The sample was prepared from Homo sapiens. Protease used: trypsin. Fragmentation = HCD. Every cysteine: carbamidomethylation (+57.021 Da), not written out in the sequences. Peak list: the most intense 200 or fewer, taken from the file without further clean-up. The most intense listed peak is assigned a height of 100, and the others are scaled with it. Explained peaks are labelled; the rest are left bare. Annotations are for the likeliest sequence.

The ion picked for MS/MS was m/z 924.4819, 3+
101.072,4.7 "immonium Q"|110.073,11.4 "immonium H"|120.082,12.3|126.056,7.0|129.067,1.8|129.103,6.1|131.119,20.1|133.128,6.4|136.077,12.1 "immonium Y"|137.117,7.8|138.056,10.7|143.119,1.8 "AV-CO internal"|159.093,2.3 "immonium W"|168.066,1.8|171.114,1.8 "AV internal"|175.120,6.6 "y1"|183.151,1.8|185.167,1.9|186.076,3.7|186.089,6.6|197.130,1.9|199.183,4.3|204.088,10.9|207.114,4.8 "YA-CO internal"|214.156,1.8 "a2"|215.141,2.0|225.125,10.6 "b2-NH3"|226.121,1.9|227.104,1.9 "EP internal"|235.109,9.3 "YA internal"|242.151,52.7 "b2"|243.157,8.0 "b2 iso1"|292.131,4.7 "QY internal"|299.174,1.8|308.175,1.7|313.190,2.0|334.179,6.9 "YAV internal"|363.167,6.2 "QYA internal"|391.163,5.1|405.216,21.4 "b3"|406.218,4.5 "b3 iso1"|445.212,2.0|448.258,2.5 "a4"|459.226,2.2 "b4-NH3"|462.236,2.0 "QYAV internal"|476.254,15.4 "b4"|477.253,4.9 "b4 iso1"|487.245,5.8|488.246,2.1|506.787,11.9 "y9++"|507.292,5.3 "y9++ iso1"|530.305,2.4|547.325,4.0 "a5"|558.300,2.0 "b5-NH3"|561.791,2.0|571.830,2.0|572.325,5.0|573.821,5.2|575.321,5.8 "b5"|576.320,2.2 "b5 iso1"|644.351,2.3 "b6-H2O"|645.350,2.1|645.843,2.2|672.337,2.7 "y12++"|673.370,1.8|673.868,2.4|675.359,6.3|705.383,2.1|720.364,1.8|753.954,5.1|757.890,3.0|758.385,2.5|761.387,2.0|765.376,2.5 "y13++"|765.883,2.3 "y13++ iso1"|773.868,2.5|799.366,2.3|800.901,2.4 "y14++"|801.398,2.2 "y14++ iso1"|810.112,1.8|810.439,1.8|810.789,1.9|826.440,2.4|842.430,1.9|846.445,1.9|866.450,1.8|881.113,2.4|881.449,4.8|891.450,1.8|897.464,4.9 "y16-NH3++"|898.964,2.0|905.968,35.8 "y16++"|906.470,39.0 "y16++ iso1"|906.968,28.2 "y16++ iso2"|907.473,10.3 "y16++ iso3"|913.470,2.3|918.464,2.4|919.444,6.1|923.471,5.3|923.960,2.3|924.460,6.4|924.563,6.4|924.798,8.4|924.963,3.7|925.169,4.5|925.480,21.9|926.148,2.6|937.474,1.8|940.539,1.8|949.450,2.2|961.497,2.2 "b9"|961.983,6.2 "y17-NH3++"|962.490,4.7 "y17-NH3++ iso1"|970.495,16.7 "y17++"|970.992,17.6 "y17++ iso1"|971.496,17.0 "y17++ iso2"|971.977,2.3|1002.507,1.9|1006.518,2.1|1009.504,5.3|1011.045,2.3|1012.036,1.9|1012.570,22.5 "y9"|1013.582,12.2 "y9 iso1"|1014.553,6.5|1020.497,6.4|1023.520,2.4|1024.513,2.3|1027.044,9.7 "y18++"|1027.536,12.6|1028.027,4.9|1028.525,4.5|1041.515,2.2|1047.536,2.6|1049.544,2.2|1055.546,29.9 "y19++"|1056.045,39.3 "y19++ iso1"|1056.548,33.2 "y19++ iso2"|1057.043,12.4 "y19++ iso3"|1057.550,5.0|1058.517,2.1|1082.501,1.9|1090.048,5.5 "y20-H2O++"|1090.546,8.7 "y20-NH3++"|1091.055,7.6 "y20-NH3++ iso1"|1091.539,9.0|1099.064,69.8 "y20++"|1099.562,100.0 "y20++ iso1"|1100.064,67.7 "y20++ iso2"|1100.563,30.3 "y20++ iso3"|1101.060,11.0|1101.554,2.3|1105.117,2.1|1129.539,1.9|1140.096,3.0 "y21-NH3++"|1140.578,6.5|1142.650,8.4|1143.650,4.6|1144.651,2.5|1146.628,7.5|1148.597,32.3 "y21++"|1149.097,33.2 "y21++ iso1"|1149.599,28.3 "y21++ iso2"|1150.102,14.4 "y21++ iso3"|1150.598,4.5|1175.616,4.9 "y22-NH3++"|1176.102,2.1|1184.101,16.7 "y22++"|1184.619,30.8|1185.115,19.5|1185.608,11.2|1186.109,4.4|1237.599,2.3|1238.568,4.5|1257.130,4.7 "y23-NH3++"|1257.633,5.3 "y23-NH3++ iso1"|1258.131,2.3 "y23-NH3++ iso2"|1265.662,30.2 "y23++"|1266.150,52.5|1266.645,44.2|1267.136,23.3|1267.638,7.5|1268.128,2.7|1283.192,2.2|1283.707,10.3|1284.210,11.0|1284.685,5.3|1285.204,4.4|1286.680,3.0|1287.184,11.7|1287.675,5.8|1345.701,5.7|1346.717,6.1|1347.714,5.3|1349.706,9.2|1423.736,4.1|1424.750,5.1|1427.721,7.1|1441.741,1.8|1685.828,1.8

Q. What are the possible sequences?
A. LQYAVSGLEPLAWSEDHRVSVSTAR
Chance of being right: 0.99

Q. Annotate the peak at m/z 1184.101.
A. You are looking at y22++ at m/z 1184.101, which corresponds to the last 22 residues (AVSGLEPLAWSEDHRVSVSTAR), charge 2+.

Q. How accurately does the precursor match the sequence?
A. The mass error is +7.2 ppm, as the calculated m/z is 924.4752.

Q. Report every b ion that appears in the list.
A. b2, b3, b4, b5 and b9.

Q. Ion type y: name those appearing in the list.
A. y1, y9, y12, y13, y14, y16, y17, y18, y19, y20, y21, y22 and y23.